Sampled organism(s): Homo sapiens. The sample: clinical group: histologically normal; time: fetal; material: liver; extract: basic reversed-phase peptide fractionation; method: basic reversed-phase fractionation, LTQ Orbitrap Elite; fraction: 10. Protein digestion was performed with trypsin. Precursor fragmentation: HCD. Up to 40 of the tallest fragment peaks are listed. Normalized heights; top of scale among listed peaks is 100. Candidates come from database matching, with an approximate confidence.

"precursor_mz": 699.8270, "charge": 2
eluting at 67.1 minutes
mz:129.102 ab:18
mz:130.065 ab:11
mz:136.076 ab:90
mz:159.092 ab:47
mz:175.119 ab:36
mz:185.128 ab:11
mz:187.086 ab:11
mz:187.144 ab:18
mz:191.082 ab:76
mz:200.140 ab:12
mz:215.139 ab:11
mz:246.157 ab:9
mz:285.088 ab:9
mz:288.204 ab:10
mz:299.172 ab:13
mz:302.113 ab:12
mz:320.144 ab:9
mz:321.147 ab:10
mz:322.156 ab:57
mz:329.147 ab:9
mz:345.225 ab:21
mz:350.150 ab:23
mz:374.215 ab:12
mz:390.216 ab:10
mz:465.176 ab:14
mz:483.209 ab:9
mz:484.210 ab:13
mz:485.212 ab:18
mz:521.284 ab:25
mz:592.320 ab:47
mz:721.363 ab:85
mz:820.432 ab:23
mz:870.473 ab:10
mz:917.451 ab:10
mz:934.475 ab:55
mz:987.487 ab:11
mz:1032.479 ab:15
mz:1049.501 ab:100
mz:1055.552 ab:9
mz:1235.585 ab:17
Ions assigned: y_1 (175.119) | y_2 (246.157) | y_3 (374.215) | y_4 (521.284) | y_5 (592.320) | y_6 (721.363) | y_7 (820.432) | y_8 (934.475) | y_9 (1049.501) | y_10 (1235.585) | b_2 (350.150) | b_3 (465.176) | y_8-NH3 (917.451) | y_9-NH3 (1032.479) | a_2 (322.156) | internal WD (302.113) | internal DNV (329.147) | immonium Y (136.076) | immonium W (159.092)
Ranked matches:
1) YWDNVEAFQAR: very strong, 99%
PTMs: none
Molecular formula: C64H87N17O19
Monoisotopic mass: 1397.6364 Da
Precursor error: +2.2 ppm
Share of listed intensity explained: 68%
Bond coverage: 10 of 10
Source protein: Sulfotransferase 1E1 (SULT1E1, P49888)
Taxon: Homo sapiens
Neutral mass: 1397.639 Da